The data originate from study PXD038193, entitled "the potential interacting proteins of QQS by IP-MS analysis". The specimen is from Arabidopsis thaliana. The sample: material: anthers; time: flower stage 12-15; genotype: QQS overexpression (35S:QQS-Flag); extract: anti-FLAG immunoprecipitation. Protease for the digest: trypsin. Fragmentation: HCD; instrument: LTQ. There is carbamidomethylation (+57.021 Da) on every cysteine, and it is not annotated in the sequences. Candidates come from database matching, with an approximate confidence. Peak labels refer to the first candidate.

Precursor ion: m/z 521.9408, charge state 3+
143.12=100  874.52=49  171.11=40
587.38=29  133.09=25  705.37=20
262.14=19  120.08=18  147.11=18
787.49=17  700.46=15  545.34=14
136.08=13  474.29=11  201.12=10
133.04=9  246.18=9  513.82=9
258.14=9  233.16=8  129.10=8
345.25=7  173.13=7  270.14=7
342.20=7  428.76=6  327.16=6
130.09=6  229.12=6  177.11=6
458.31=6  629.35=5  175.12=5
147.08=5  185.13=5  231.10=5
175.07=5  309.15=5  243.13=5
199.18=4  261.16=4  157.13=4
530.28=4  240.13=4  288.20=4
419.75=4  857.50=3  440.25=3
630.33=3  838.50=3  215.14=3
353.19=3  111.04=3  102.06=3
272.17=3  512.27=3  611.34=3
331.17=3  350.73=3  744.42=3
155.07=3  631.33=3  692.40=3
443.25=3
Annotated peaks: immonium E 102.06 | immonium C(cam) 133.04 | y1 175.12 | a2 201.12 | b2 229.12 | y2 288.20 | y6++ 353.19 | y4 458.31 | y5 545.34 | y6 705.37
Candidate: VETELSSICSGILR
Match probability: 90%
Also possible: none close
Modified residues: only the fixed ones | Theoretical neutral mass: 1562.7974 Da | Mass error: +2.0 ppm | Matched intensity: 13% | Bonds covered: 6 of 13 | Species: Arabidopsis thaliana | Observed mass: 1562.801 Da